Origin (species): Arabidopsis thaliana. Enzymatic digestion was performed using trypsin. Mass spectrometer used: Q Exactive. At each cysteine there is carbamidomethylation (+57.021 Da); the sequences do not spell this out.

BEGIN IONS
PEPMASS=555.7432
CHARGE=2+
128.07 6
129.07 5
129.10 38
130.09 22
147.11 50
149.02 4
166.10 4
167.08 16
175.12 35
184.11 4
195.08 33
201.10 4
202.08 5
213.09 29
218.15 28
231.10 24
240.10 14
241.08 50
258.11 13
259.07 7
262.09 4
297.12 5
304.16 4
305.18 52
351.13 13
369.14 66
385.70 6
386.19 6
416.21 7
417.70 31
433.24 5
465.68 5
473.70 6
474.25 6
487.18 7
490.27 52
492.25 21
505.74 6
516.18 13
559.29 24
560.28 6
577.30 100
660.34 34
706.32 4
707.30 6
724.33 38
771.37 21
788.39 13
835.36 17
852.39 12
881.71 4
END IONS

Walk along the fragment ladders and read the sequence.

Taking the precursor at m/z 555.7432 with its charge of 2+, we get a neutral mass of 1109.472 Da.

y series (read from the C-terminus; start 19.018, water plus a proton):
y1 147.11: +128.09 = K
y2 218.15: +71.04 = A
y3 305.18: +87.03 = S
y4 433.24: +128.06 = Q
y5 490.27: +57.03 = G
y6 577.30: +87.03 = S
y7 724.33: +147.03 = M(+15.99)
y8 852.39: +128.06 = Q
Mass difference, last y ion to MH+: 258.09 = maybe E + E

Reading, N- to C-terminus: <gap 258.09>QM(ox)SGQSAK (unresolved stretches are given as masses).

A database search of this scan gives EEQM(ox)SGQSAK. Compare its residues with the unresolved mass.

- EE: calculated 258.085, observed 258.09
The peptide's calculated mass is 1109.466 Da.

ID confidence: 99%
Assignments: [(129.10, "y1-H2O"), (130.09, "y1-NH3"), (147.11, "y1"), (218.15, "y2"), (231.10, "a2"), (240.10, "internal EQ-H2O"), (241.08, "b2-H2O"), (258.11, "internal EQ"), (305.18, "y3"), (369.14, "b3-H2O"), (416.21, "y4-NH3"), (417.70, "y8-H2O++"), (433.24, "y4"), (490.27, "y5"), (516.18, "b4-H2O"), (559.29, "y6-H2O"), (577.30, "y6"), (660.34, "y7-CH4SO"), (706.32, "y7-H2O"), (707.30, "y7-NH3"), (724.33, "y7"), (788.39, "y8-CH4SO"), (835.36, "y8-NH3"), (852.39, "y8")]